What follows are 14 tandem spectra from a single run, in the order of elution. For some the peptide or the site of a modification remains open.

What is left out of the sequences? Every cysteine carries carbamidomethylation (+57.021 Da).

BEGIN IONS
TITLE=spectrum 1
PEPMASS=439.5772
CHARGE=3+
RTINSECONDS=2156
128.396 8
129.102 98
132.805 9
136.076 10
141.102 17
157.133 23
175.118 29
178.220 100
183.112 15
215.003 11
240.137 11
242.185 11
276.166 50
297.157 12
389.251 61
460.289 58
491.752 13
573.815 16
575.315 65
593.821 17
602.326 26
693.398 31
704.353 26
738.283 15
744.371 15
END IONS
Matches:
  LKEK(+114.04)EDALTR, 0.85
  LK(+114.04)EKEDALTR, 0.10
Same sequence; the site is what is uncertain.
Identified fragments (first sequence): y1 = 175.118 | y2 = 276.166 | y3 = 389.251 | y4 = 460.289 | y5 = 575.315 | y6 = 704.353 | y9++ = 602.326 | b2 = 242.185

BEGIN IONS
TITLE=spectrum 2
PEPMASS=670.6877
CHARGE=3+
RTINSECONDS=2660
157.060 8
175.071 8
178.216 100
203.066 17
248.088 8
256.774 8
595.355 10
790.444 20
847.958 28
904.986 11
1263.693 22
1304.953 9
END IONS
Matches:
  SDLDTSKPLSEK(+114.04)PITHK, 0.85
Identified fragments: y5 = 595.355 | y10 = 1263.693 | y13++ = 790.444 | y14++ = 847.958 | b2 = 203.066 | a2 = 175.071

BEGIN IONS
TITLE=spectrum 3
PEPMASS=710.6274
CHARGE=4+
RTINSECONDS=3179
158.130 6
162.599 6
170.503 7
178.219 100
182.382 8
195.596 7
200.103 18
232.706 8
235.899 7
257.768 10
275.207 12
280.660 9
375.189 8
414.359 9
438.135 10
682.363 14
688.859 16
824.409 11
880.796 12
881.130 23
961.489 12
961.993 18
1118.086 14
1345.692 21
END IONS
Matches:
  AQYK(+114.04)SLIGVEYKPVSATGAEDKDKK, 0.60
Identified fragments: y2 = 275.207 | y13 = 1345.692 | y18++ = 961.489 | y21++ = 1118.086 | y23+++ = 880.796 | b2 = 200.103 | y23+++ isotope = 881.130 | y18++ isotope = 961.993

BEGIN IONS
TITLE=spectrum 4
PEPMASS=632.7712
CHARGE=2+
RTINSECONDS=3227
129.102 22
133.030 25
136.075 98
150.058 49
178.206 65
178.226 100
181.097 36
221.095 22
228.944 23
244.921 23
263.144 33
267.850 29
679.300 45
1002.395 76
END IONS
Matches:
  YCK(+114.04)DGTYIM, 0.90
Identified fragments: y1 = 150.058 | y2 = 263.144 | b7 = 1002.395 | imm(Y) = 136.075

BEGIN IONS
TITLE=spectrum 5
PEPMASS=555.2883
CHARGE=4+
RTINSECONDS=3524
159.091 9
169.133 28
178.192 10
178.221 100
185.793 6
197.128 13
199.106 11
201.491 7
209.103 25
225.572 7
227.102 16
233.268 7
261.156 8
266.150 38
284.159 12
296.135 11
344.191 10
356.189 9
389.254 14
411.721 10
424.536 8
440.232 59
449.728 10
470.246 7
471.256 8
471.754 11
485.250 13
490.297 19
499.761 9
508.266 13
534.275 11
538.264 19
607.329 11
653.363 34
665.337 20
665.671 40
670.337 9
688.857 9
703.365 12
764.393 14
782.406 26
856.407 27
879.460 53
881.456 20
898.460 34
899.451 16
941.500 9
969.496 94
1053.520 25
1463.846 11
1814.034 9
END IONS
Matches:
  LWAHVYAGAPVSSPEYTK(+114.04)K, 0.98
Identified fragments: y2 = 389.254 | y3 = 490.297 | y4 = 653.363 | y5 = 782.406 | y6 = 879.460 | y6++ = 440.232 | y8 = 1053.520 | b4 = 508.266 | b5 = 607.329 | b8 = 898.460 | b8++ = 449.728 | b9 = 969.496 | b9++ = 485.250 | b13++ = 670.337 | y5-H2O = 764.393 | a9 = 941.500 | int. PV-CO = 169.133 | int. PV = 197.128 | int. PE-CO = 199.106 | int. AH = 209.103 | int. PE = 227.102 | int. PVS-H2O = 266.150 | int. PVS = 284.159 | int. TK(+114.04) = 344.191 | imm(W) = 159.091

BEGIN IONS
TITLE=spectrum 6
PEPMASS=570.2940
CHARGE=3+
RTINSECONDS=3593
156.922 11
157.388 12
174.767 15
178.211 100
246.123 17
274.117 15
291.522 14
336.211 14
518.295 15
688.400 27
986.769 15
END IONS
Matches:
  SWLQQSYQAVK(+114.04)EK, 0.85
Identified fragments: y3 = 518.295 | y5 = 688.400 | b2 = 274.117 | a2 = 246.123

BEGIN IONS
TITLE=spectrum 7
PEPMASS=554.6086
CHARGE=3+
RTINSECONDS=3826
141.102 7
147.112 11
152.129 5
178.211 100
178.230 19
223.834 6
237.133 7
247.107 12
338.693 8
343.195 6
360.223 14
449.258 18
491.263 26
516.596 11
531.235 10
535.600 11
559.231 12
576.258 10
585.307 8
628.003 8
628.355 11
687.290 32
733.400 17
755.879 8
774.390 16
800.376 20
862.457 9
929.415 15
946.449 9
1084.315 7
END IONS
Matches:
  (-17.03)-QYFHQLEK(+114.04)MNVK, 0.99
Identified fragments: y1 = 147.112 | y3 = 360.223 | y4 = 491.263 | y5 = 733.400 | y6 = 862.457 | b4 = 559.231 | b5 = 687.290 | b6 = 800.376 | b7 = 929.415 | y3-NH3 = 343.195 | a2 = 247.107 | a4 = 531.235 | int. YFHQ = 576.258

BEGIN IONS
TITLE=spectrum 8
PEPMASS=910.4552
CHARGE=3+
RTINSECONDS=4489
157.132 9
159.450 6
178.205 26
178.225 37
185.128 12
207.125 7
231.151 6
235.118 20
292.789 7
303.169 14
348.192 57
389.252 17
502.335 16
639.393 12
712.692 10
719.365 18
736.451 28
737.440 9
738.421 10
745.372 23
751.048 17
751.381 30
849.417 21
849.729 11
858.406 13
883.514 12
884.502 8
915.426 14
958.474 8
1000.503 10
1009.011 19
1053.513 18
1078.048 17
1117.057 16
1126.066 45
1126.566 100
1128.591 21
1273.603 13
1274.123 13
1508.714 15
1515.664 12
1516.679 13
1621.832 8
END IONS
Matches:
  LAYMPHTFFIGDHANMFPHLK(+114.04)K, 0.95
Identified fragments: y2 = 389.252 | y3 = 502.335 | y4 = 639.393 | y5 = 736.451 | y6 = 883.514 | y8 = 1128.591 | y13 = 1621.832 | y15++ = 958.474 | y16++ = 1009.011 | y18++ = 1126.066 | b2 = 185.128 | b3 = 348.192 | b15++ = 858.406 | y16-NH3++ = 1000.503 | y18-H2O++ = 1117.057 | a2 = 157.132 | int. PH-CO = 207.125 | int. PH = 235.118 | y18++ isotope = 1126.566

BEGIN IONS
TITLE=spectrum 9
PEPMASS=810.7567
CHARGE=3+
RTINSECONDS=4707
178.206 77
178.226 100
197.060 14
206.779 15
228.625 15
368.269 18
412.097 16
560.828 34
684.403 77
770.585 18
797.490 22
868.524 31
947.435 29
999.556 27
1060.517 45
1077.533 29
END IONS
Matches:
  (-17.03)-QALHSGQNQLK(+114.04)EMAIPVLEAR, 0.90
Identified fragments: y6 = 684.403 | y7 = 797.490 | y8 = 868.524 | y9 = 999.556 | b9 = 947.435 | b10 = 1060.517

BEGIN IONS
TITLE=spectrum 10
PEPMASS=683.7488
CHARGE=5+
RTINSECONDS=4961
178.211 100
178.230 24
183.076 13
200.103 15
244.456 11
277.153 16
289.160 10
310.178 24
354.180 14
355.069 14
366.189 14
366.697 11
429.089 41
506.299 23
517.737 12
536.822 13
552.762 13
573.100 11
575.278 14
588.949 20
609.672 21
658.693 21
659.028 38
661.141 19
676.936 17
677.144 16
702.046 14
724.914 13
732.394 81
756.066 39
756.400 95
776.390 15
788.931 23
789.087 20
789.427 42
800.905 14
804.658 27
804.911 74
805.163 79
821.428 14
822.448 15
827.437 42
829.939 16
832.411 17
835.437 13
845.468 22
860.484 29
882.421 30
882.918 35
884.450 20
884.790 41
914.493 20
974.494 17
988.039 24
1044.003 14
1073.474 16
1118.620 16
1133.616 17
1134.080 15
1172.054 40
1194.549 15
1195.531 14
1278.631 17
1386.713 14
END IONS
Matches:
  AQGHGAK(+114.04)GDNVYEFHLEFLDLVKPEPVYK, 0.90
Identified fragments: y2 = 310.178 | y4 = 506.299 | y6 = 732.394 | y6++ = 366.697 | y7 = 860.484 | y9++ = 536.822 | y13++ = 788.931 | y14++ = 845.468 | y15+++ = 609.672 | y16+++ = 658.693 | y18++ = 1133.616 | y18+++ = 756.066 | y19+++ = 789.087 | y22+++ = 884.450 | b2 = 200.103 | b11++ = 575.278 | b20++ = 1172.054 | b2-NH3 = 183.076 | y16+++ isotope = 659.028 | y18+++ isotope = 756.400 | y19+++ isotope = 789.427 | y22+++ isotope = 884.790

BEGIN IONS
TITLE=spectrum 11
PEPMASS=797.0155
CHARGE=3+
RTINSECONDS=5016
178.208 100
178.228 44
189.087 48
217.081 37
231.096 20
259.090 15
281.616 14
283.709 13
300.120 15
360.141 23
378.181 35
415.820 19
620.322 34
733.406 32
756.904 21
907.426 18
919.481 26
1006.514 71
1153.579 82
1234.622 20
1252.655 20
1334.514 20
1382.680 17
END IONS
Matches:
  SETEEMGDEEVFSWLK(+114.04)CAK, 0.99
Identified fragments: y3 = 378.181 | y4 = 620.322 | y5 = 733.406 | y6 = 919.481 | y7 = 1006.514 | y8 = 1153.579 | y9 = 1252.655 | y14++ = 907.426 | b2 = 217.081 | y9-H2O = 1234.622 | b3-H2O = 300.120 | a2 = 189.087 | int. ET = 231.096 | int. EE = 259.090 | int. ETE = 360.141

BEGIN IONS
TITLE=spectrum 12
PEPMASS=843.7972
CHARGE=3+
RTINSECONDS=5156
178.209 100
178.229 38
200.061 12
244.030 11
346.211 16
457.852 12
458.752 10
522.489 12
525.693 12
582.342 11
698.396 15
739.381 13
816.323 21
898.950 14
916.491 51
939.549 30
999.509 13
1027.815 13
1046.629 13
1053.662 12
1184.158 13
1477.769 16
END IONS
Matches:
  KLEEVVQILGDK(+114.04)FPCTLVAQK, 0.90
Identified fragments: y3 = 346.211 | y8 = 916.491 | y8++ = 458.752 | y12 = 1477.769 | y12++ = 739.381 | b6 = 698.396 | b8 = 939.549

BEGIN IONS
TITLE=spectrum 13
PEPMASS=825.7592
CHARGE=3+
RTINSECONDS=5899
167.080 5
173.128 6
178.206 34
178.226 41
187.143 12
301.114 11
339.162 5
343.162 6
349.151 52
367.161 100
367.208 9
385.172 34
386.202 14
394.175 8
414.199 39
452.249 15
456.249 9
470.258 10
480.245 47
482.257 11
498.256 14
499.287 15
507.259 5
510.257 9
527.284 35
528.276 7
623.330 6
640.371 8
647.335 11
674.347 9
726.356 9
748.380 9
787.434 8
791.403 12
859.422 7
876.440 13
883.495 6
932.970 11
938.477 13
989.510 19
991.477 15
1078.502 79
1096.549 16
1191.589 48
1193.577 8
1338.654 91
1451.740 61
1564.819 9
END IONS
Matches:
  (-17.03)-QATTIIADNIIFLSDQTKEK(+114.04)E, 0.75
  (-17.03)-QATTIIADNIIFLSDQTK(+114.04)EKE, 0.20
Same sequence; the site is what is uncertain.
Identified fragments (first sequence): y4 = 647.335 | y5 = 748.380 | y6 = 876.440 | y7 = 991.477 | y8 = 1078.502 | y9 = 1191.589 | y10 = 1338.654 | y11 = 1451.740 | y12 = 1564.819 | y15++ = 932.970 | y16++ = 989.510 | b4 = 385.172 | b5 = 498.256 | y6-NH3 = 859.422 | b4-H2O = 367.161 | b5-H2O = 480.245 | a5 = 470.258 | int. ADN = 301.114 | int. DNI = 343.162 | int. IADN = 414.199 | int. DNII = 456.249

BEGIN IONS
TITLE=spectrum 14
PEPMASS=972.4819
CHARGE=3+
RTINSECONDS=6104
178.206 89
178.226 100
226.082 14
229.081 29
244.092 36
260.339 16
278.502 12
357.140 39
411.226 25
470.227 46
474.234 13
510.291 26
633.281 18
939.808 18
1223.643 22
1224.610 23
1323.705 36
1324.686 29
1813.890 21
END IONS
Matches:
  (+42.01)-ADQLYLENIDEFVTDQNK(+114.04)IVTYK, 0.90
Identified fragments: y3 = 411.226 | y4 = 510.291 | y10 = 1323.705 | y14 = 1813.890 | b2 = 229.081 | b3 = 357.140 | b4 = 470.227 | b5 = 633.281

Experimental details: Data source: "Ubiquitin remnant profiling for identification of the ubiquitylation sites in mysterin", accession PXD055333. Sample origin: Homo sapiens. Sample details: strain: HEK293T; material: cells; genotype: mysterin ATPase mutant (K2426A/K2775A) overexpression; extract: K-ε-GG ubiquitin remnant peptide enrichment. The proteins had been digested by trypsin. Peptides were fragmented with HCD and the spectra were recorded on Orbitrap Fusion Lumos.